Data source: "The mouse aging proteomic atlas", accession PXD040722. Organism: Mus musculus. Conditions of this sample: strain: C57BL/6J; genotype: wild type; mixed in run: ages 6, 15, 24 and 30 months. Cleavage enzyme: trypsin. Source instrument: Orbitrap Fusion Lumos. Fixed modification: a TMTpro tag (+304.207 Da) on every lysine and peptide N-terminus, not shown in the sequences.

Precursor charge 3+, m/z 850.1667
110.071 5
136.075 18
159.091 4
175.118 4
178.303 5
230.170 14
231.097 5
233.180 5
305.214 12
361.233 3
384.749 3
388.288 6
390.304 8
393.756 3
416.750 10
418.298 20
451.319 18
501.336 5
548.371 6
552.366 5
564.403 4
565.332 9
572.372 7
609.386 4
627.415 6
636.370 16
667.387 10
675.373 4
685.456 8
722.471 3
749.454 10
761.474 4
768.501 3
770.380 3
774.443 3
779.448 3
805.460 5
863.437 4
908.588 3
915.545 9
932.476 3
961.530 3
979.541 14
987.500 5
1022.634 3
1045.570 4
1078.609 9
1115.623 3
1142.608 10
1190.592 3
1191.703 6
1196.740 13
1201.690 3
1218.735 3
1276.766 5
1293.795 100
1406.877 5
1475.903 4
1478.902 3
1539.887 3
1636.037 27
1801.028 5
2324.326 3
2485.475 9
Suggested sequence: LM[+15.9949]AITEYIPPKPAINPR, 0.99
PTMs: oxidation on M2
Precursor mass error: +1.5 ppm
Intensity explained: 59%
Bonds covered: 10 of 16
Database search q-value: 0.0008
Protein: Large ribosomal subunit protein uL10m (Mrpl10, Q3TBW2)
Protein positions: 47-63
Species: Mus musculus
Observed mass: 2547.478 Da
Explained peaks:
136.075: immonium Y
175.118: y1
231.097: internal-TE
305.214: tag ion
390.304: a1
418.298: b1
501.336: b2-CH4SO
565.332: b2
572.372: b3-CH4SO
627.415: internal-PPK
636.370: b3
667.387: y6
685.456: b4-CH4SO
749.454: b4
908.588: internal-PPKPAI
915.545: b6-CH4SO
961.530: b6-H2O
979.541: b6
1078.609: b7-CH4SO
1142.608: b7
1196.740: y8
1276.766: y9-NH3
1293.795: y9
1406.877: y10